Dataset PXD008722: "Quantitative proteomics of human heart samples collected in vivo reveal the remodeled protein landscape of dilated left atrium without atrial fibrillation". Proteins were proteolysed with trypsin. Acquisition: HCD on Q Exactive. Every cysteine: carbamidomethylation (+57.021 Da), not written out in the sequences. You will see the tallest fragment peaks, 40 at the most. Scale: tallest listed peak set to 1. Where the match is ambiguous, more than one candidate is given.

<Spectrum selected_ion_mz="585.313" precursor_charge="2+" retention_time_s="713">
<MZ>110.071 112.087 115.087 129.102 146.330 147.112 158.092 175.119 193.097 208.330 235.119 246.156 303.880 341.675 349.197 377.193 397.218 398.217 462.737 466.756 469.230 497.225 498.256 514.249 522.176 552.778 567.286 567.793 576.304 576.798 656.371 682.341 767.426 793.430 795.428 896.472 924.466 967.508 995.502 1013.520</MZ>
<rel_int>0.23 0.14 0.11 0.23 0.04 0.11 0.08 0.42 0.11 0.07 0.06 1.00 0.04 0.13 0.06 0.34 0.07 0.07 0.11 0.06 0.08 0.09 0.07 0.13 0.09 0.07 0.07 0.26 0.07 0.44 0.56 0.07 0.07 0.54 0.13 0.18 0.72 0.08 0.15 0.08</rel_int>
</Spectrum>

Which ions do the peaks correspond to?
y1 = 175.119, y2 = 246.156, y6 = 656.371, y7 = 793.430, y7++ = 397.218, b3 = 377.193, b4 = 514.249, b6 = 682.341, b6++ = 341.675, b7 = 795.428, b7++ = 398.217, b8 = 924.466, b8++ = 462.737, b9 = 995.502, b9++ = 498.256, y1-NH3 = 158.092, y8-NH3++ = 466.756, b4-NH3 = 497.225, a2 = 193.097, a3 = 349.197, a7 = 767.426, a8 = 896.472, a9 = 967.508, p-H2O++ = 576.304, p-NH3++ = 576.798, int(HP) = 235.119, imm. H = 110.071, imm. R-NH3 = 112.087

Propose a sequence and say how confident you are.
GYRHPALEAR - near certain

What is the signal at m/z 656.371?
m/z: 656.371 | Ion: y6 | Description: the last 6 residues (PALEAR), charge 1+

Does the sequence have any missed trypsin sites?
No cut occurred after R3, so the count is 1.